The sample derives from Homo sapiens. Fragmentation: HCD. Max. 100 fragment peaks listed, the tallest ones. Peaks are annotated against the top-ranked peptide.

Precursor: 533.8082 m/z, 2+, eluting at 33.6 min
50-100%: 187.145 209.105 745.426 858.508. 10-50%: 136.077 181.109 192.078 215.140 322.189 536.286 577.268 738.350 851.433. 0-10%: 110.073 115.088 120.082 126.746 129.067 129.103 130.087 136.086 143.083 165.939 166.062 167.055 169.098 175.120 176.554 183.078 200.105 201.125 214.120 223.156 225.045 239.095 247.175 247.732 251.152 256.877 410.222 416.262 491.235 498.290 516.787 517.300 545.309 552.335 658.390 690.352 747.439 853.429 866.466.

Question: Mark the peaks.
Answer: b2 209.105; y7 858.508; y6 745.426; a2 181.109; b3 322.189; y1 175.120; y8²⁺ 498.290; imm H 110.073; y3 416.262; y5 658.390; y4 545.309; int HL-CO 223.156; int LS 201.125; int HL 251.152

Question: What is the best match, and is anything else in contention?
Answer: AHLSLELQR (prob. 99%)